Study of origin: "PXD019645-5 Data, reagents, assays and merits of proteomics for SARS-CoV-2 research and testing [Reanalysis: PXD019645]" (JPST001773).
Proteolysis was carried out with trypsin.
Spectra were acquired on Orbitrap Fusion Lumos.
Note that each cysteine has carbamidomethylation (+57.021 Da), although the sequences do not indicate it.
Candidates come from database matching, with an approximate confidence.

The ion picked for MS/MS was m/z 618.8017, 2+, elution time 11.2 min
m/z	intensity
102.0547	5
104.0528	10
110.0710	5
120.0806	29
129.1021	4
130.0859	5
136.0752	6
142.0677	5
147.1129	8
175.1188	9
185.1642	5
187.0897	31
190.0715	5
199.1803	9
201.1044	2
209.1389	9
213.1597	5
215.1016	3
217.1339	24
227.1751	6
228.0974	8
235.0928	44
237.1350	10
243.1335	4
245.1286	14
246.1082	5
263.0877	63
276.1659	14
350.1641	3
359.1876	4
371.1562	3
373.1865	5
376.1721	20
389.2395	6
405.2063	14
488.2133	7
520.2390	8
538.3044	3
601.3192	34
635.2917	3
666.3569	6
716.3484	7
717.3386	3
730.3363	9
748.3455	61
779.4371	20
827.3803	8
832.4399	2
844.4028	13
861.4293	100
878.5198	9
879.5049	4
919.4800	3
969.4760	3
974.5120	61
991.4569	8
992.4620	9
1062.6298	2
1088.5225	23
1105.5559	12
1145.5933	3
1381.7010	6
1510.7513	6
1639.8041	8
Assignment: MMILEVDETR
Estimated probability: 99%
Lower-ranked matches: none
PTMs: none; Elemental formula: C51H89N13O18S2; Calculated mass: 1235.5890 Da; Error: -0.1 ppm; Backbone bonds with an ion: 8 of 9; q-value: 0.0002
What each peak is: 102.0547 imm E | 104.0528 imm M | 175.1188 y1+ | 199.1803 int(IL-CO) | 215.1016 int(VD) | 227.1751 int(IL) | 235.0928 a2+ | 243.1335 int(LE) | 263.0877 b2+ | 276.1659 y2+ | 376.1721 b3+ | 405.2063 y3+ | 520.2390 y4+ | 730.3363 y6-H2O+ | 748.3455 y6+ | 844.4028 y7-NH3+ | 861.4293 y7+ | 974.5120 y8+ | 1088.5225 y9-NH3+ | 1105.5559 y9+